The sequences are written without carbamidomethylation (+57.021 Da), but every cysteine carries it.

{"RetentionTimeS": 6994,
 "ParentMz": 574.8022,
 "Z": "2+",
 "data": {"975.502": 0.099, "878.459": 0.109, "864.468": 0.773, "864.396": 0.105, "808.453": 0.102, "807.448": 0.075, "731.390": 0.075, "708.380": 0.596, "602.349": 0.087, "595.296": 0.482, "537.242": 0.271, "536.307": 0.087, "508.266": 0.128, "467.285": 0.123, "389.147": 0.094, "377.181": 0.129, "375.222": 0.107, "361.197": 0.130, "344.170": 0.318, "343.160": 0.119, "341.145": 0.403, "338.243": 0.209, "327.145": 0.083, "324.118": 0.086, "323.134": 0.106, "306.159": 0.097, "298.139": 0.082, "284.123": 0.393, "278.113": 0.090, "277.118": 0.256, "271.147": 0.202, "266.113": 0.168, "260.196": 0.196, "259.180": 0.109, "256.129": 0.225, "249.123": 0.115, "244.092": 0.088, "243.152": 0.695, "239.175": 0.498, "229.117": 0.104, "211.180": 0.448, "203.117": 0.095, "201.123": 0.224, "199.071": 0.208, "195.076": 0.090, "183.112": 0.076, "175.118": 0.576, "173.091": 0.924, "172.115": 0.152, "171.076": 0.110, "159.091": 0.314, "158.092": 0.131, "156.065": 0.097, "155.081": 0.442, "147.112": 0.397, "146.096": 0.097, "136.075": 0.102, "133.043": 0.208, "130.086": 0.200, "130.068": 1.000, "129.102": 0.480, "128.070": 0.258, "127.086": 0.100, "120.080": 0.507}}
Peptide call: [Delta:H(2)C(2)]-IMFEVQDLK, probability 75%
Observed mass: 1147.590 Da
Fragment matches: 243.152 is a2 | 120.080 is Imm-F | 129.102 is y1-H2O | 147.112 is y1 | 271.147 is b2 | 130.086 is y1-NH3 | 260.196 is y2 | 878.459 is y7 | 375.222 is y3 | 602.349 is y5 | 731.390 is y6

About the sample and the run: The biological source of the sample is Homo sapiens. Sample details: strain: OCI-AML5; material: cells. The protease used was trypsin. These are HCD spectra acquired on Q Exactive HF.